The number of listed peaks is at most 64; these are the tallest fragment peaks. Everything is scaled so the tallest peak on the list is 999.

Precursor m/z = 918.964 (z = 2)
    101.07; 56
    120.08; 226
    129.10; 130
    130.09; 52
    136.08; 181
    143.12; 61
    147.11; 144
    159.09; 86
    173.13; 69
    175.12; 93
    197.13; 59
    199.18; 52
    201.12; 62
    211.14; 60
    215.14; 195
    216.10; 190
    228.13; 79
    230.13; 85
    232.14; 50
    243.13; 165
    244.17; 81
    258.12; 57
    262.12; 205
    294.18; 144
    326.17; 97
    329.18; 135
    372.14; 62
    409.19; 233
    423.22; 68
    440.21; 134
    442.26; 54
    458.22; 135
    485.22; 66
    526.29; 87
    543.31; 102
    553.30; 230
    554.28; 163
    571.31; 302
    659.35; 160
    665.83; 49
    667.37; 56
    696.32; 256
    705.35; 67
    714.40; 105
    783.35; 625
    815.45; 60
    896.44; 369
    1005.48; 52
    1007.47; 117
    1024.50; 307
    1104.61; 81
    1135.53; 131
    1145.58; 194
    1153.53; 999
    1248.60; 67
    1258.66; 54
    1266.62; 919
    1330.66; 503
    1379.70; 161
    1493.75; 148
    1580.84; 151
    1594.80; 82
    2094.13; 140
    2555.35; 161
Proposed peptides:
* ELTNLLEQISGSEEFK (confident, 99%)
Elemental formula: C80H129N19O30 | Matched intensity: 69% | Cleavages seen: 12 of 15 | Neutral mass: 1835.913 Da | Residues the ladder does not order: E1-L2, G11-E13
Peak identities: 101.07 (imm(Q)); 120.08 (imm(F)); 129.10 (y1-H2O); 130.09 (y1-NH3); 147.11 (y1); 173.13 (int. IS-CO); 201.12 (int. IS); 215.14 (a2); 216.10 (int. TN); 228.13 (int. NL); 243.13 (b2); 294.18 (y2); 326.17 (b3-H2O); 329.18 (int. LTN); 423.22 (y3); 440.21 (b4-H2O); 442.26 (int. LTNL); 458.22 (b4); 543.31 (a5); 553.30 (b5-H2O); 554.28 (b5-NH3); 571.31 (b5); 667.37 (b6-NH3); 696.32 (y6); 783.35 (y7); 896.44 (y8); 1007.47 (y9-NH3); 1024.50 (y9); 1135.53 (y10-H2O); 1153.53 (y10); 1248.60 (y11-H2O); 1266.62 (y11); 1379.70 (y12); 1493.75 (y13); 1594.80 (y14)

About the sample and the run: Taxon: Nicotiana benthamiana. Recorded for this sample: material: leaf nuclear fractions and isolated Cajal bodies; extract: fluorescence-activated sorted nuclei and particles, crosslink reversed; method: label-free, Orbitrap Exploris 480, top20 HCD; pooled peak list. The proteins underwent trypsin digestion. Processing: isotope clusters collapsed and converted to charge 1; other peaks left as measured.